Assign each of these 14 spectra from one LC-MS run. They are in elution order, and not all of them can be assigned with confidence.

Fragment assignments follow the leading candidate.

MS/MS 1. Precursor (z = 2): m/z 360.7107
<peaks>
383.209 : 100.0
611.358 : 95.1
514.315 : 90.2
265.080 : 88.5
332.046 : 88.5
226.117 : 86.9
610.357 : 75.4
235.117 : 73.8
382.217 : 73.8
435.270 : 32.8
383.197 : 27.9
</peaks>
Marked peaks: 514.315 -> b5
Peptide call: LSLSLTS 0.25; else another sequence or form 0.75

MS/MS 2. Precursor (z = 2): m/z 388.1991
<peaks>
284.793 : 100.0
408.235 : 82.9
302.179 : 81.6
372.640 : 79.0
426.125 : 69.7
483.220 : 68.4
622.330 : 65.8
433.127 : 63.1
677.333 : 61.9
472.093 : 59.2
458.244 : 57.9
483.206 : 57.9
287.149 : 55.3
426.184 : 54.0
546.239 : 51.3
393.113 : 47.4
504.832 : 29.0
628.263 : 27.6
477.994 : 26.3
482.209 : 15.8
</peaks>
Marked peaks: 482.209 -> b5
Peptide call: GMGVHFK 0.30; else another sequence or form 0.70

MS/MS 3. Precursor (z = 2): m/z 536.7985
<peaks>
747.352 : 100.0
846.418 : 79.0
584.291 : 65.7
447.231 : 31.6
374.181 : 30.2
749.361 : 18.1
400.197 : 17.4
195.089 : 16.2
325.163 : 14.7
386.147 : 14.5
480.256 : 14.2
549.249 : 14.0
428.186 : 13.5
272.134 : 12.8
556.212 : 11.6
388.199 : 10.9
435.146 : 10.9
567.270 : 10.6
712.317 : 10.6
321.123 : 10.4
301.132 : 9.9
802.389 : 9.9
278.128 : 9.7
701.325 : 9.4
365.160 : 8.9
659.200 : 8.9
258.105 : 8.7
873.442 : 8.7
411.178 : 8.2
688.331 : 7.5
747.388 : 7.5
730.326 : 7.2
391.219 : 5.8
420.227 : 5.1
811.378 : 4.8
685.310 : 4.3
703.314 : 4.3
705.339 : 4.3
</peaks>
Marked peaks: 447.231 -> y4, 584.291 -> y5, 747.352 -> y6, 374.181 -> y6²⁺, 846.418 -> y7, 480.256 -> y8²⁺, 272.134 -> y2-NH3, 730.326 -> y6-NH3, 195.089 -> int. HG, 301.132 -> int. YH, 400.197 -> int. VYH
Peptide call: LLVYHGTNR 0.95

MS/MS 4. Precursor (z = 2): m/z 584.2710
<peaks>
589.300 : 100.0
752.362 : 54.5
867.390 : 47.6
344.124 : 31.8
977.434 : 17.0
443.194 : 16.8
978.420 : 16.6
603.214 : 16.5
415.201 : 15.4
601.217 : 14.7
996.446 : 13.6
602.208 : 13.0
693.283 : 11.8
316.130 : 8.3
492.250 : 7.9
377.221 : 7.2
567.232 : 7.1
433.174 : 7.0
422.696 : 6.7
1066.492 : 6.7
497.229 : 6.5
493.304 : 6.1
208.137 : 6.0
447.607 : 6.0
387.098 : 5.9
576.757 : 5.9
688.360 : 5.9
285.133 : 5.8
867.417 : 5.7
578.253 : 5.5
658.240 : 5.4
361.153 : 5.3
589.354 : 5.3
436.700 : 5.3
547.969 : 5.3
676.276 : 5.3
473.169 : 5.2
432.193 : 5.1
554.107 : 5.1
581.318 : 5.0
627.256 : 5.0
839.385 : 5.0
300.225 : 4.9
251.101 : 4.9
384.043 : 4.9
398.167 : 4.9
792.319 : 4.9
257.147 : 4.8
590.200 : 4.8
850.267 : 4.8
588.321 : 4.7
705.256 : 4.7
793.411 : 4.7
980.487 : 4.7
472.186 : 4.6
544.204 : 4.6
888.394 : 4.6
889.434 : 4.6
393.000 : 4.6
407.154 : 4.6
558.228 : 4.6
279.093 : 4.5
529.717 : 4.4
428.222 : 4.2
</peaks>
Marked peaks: 377.221 -> y3, 492.250 -> y4, 589.300 -> y5, 752.362 -> y6, 867.390 -> y7, 1066.492 -> y9, 977.434 -> y8-H2O, 978.420 -> y8-NH3, 398.167 -> b4-H2O, 344.124 -> int. PDM, 407.154 -> int. QDY, 443.194 -> int. PDMV
Peptide call: TAQDYPDMVK 0.98

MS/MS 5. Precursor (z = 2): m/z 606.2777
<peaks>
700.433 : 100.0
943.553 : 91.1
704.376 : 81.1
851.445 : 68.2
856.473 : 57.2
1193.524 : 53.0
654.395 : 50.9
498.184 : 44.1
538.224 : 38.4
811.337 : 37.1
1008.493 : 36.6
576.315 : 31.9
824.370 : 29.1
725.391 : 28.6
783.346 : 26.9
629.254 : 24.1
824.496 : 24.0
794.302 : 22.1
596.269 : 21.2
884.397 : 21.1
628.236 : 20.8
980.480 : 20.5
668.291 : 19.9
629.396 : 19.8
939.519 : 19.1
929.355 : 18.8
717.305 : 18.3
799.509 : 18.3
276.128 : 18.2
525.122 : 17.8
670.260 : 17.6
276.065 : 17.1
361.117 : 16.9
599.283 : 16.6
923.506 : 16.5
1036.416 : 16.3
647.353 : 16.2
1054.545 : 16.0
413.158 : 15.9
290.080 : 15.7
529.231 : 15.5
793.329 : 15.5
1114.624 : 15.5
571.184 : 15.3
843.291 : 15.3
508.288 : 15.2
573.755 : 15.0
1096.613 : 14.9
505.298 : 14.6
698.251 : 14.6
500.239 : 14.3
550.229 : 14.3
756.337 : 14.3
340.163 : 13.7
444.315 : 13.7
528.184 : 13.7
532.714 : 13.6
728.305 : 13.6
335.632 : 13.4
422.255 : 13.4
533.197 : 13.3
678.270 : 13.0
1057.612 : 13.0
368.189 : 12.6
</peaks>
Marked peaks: 576.315 -> y5, 647.353 -> y6, 704.376 -> y7, 851.445 -> y8, 980.480 -> y9, 361.117 -> b3
Peptide call: AC(cam)EFGAAC(cam)VVK 0.80; else another sequence or form 0.20

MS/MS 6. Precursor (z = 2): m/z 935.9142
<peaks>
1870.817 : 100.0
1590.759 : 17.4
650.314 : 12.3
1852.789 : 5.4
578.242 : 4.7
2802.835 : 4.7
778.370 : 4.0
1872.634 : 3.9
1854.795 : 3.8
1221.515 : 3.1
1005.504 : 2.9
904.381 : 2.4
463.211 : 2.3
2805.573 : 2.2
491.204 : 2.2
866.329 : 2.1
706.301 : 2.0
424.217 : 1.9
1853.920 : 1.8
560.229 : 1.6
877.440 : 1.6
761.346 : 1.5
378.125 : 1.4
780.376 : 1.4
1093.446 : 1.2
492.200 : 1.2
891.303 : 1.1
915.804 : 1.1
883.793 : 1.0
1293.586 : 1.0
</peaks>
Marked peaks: 578.242 -> y4, 706.301 -> y5, 1093.446 -> y9, 778.370 -> b7, 877.440 -> b8, 1293.586 -> b12, 560.229 -> y4-H2O, 1870.817 -> precursor
Peptide call: (ac)-MFVSLSAVC(cam)AGQQDC(cam)R 0.90

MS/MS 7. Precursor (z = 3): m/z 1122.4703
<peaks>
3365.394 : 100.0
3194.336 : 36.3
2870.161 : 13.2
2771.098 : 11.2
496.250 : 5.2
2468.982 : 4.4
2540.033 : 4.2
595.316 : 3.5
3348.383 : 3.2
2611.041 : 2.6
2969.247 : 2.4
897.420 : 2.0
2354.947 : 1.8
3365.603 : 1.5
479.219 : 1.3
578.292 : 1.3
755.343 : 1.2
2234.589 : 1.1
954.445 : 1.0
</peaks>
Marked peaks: 2354.947 -> y19, 2468.982 -> y21, 2540.033 -> y22, 2611.041 -> y23, 2771.098 -> y24, 2870.161 -> y25, 2969.247 -> y26, 3194.336 -> y28, 496.250 -> b5, 595.316 -> b6, 755.343 -> b7, 897.420 -> b9, 954.445 -> b10, 479.219 -> b5-NH3, 578.292 -> b6-NH3, 3365.394 -> precursor
Peptide call: GNPQVVC(cam)AAGGM(ox)WNNHFPTC(cam)EDVTC(cam)EAAEK 0.90

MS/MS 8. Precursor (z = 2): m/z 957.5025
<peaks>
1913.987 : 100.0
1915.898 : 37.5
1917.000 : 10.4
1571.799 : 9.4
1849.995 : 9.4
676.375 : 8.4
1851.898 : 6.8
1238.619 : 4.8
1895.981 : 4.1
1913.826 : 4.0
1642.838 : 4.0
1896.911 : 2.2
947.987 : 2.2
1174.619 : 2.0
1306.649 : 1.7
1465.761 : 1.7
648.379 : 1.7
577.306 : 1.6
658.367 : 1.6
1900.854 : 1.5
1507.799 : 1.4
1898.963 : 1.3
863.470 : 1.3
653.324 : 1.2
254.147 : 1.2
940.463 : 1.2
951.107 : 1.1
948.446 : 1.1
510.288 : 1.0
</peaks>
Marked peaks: 510.288 -> y4, 1238.619 -> y10, 1571.799 -> y13, 1642.838 -> y14, 577.306 -> b6, 676.375 -> b7, 653.324 -> b12²⁺, 1174.619 -> y10-CH4SO, 1507.799 -> y13-CH4SO, 254.147 -> b3-H2O, 658.367 -> b7-H2O, 648.379 -> a7, 1913.987 -> precursor
Peptide call: GTLAPHVPWQAM(ox)VYLSK 0.90

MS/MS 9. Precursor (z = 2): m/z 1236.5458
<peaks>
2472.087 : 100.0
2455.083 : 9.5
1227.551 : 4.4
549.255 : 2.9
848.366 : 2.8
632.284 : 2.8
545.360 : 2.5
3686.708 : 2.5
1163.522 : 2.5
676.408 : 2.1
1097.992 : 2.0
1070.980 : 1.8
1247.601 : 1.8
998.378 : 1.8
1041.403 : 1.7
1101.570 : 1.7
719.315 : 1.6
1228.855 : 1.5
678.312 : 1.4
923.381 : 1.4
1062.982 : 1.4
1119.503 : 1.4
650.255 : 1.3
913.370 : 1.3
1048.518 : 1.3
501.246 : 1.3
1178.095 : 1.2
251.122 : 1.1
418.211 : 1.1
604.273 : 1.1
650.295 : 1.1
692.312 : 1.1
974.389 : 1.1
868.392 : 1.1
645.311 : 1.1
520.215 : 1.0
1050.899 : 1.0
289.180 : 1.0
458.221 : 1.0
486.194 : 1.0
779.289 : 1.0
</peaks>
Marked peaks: 545.360 -> y5, 676.408 -> y6, 868.392 -> y15²⁺, 549.255 -> b5, 650.295 -> b6, 923.381 -> b9, 632.284 -> b6-H2O, 719.315 -> b7-H2O, 848.366 -> b8-H2O, 251.122 -> a2, 1227.551 -> precursor-H2O²⁺, 2472.087 -> precursor
Peptide call: FMAQATSEGSSEYYEDMATLLK 0.90

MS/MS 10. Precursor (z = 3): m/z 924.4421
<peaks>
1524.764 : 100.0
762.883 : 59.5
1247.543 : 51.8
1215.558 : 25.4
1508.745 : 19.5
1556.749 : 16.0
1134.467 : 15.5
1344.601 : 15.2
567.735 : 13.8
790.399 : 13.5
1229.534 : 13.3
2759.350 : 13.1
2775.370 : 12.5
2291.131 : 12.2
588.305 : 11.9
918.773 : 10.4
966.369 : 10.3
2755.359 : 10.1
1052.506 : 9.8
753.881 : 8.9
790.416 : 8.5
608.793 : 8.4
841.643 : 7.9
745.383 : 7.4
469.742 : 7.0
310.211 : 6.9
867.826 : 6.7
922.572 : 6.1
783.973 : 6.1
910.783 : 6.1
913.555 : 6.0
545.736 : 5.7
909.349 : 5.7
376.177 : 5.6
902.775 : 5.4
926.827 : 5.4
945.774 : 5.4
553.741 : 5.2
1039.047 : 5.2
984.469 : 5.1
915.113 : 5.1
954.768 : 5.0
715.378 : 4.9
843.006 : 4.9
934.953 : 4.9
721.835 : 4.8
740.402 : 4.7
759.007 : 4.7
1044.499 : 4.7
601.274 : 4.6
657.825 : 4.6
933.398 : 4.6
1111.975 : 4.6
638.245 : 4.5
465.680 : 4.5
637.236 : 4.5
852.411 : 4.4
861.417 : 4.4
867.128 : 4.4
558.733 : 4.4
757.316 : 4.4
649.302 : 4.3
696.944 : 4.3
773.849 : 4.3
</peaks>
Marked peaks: 790.399 -> y7, 1052.506 -> y9, 1215.558 -> y10, 657.825 -> y11²⁺, 1524.764 -> y13, 762.883 -> y13²⁺, 637.236 -> b6, 909.349 -> b9, 966.369 -> b10, 1134.467 -> b12, 1247.543 -> b13, 1344.601 -> b14, 1556.749 -> b16, 715.378 -> y6-H2O, 649.302 -> y11-NH3²⁺, 753.881 -> y13-H2O²⁺, 1229.534 -> b13-H2O, 918.773 -> precursor-NH3³⁺, 310.211 -> int. PIV, 588.305 -> int. PIVYD
Peptide call: YNAGAC(cam)GNTGPAIPIVYDFGNIETTR 0.90

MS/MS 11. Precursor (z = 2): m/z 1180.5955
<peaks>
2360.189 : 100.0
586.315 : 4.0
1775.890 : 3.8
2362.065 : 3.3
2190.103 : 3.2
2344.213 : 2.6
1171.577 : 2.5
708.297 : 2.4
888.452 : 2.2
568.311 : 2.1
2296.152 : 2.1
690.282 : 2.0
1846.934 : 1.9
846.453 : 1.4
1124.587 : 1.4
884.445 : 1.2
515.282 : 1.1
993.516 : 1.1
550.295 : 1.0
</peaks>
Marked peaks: 884.445 -> y8, 708.297 -> b8, 690.282 -> b8-H2O, 1171.577 -> precursor-H2O²⁺
Peptide call: GGGYGSTQPTMVVLQGLSGYLM(ox)K 0.50; else GGGYGSTQPTM(ox)VVLQGLSGYLMK 0.10; else another sequence or form 0.40

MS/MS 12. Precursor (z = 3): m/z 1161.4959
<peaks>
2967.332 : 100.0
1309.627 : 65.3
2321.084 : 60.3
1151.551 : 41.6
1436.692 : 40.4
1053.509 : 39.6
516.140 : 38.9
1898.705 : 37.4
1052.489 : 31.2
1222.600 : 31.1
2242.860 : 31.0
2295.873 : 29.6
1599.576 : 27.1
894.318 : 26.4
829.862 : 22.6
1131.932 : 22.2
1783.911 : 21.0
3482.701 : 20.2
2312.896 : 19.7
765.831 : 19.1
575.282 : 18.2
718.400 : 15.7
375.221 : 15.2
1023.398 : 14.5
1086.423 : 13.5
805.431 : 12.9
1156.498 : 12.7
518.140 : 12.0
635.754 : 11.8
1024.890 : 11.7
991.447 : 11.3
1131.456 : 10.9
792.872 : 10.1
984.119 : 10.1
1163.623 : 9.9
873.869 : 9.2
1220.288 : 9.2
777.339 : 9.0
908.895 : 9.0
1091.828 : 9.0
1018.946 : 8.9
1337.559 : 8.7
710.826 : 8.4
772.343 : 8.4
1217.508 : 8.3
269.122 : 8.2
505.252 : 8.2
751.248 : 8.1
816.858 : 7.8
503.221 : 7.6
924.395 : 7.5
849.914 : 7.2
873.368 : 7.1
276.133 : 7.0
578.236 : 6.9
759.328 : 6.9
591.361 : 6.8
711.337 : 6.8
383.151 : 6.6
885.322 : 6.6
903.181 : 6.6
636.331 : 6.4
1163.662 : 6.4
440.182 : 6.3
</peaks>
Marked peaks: 765.831 -> y13²⁺, 873.368 -> y16²⁺, 908.895 -> y17²⁺, 276.133 -> b2, 873.869 -> y16²⁺ 13C
Peptide call: QFWGQNTITDAMIC(cam)AGASGSSSC(cam)QVYEDRSR 0.60; else another sequence or form 0.40

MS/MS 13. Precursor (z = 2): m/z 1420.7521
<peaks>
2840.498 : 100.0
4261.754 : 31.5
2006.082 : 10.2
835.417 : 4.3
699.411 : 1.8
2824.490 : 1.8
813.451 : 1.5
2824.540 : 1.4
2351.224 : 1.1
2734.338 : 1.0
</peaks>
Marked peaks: 699.411 -> y7, 813.451 -> y8, 2006.082 -> y19, 835.417 -> b7, 2840.498 -> precursor
Peptide call: YTILSQEPPLPSPNMFVINPVTGGIR 0.60; else another sequence or form 0.40

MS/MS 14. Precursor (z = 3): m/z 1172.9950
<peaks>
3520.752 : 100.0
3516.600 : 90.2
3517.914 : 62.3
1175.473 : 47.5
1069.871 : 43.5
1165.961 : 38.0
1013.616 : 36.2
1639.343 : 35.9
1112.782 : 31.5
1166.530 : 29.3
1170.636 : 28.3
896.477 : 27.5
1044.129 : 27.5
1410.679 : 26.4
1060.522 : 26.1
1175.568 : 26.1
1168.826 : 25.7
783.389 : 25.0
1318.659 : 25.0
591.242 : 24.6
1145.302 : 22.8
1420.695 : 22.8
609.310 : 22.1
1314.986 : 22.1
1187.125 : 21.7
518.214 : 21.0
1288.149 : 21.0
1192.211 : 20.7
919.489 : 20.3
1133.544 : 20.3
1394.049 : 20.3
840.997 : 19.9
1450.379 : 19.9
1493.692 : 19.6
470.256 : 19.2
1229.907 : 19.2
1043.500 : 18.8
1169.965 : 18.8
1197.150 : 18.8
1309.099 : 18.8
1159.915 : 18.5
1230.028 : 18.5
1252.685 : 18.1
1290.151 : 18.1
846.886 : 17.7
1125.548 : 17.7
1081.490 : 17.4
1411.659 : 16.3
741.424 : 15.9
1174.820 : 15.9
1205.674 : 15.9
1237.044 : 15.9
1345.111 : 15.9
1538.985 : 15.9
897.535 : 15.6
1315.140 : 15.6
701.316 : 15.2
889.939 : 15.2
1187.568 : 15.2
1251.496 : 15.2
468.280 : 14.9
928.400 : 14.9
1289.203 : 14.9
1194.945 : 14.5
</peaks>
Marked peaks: 1013.616 -> y10, 840.997 -> y17²⁺, 897.535 -> y18²⁺, 470.256 -> b4, 741.424 -> y7-NH3
Peptide call: QLLDSLQTGSEQPNVIISPLSVALALAQLTLGAR 0.60; else another sequence or form 0.40

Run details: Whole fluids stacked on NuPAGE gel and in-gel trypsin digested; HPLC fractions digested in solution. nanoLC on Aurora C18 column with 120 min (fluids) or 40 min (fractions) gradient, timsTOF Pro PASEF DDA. Protein digestion was performed with trypsin. Instrument | timsTOF Pro.